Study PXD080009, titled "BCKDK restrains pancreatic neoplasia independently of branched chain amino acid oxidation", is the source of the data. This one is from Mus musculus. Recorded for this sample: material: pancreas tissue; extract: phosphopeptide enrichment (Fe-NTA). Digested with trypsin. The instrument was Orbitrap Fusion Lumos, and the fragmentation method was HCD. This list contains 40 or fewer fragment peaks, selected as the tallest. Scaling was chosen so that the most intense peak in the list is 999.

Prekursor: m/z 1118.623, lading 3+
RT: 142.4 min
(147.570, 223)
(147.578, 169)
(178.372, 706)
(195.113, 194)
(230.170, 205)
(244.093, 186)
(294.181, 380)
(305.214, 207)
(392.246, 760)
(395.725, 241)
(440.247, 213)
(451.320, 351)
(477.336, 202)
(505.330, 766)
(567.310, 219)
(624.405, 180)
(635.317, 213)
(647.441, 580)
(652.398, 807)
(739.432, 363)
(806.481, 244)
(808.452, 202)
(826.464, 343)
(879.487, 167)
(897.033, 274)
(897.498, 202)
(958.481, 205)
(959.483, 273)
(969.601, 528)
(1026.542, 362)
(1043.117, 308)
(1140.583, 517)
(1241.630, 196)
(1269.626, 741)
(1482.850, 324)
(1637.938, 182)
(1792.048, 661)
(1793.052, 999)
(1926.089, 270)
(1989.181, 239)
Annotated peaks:
m/z 1793.052: y13 13C
m/z 652.398: b3
m/z 505.330: b2
m/z 392.246: b1
m/z 1269.626: b9
m/z 1792.048: y13
m/z 647.441: y3
m/z 969.601: y6
m/z 1140.583: b8
m/z 294.181: int(PPV)
m/z 739.432: b4
m/z 1026.542: b7
m/z 451.320: y1
m/z 826.464: b5
m/z 1482.850: y10
m/z 1043.117: y16++
m/z 305.214: tag ion
m/z 477.336: a2
m/z 808.452: b5-H2O
m/z 897.498: b6
m/z 1241.630: a9
m/z 195.113: int(PP)
m/z 244.093: int(EN)
m/z 624.405: a3
m/z 879.487: b6-H2O
Best candidate: (tmtpro)-SLFSSAENEPPVPLVGNWRPPQPVK(tmtpro), 0.99
Molecular formula: C142[13C]14H243N35[15N]4O42
Organism: Mus musculus
Neutral mass: 3352.847 Da
Residues the ladder does not order: P10-V12, P13-V15, G16-R19, P20-Q22, P23-V24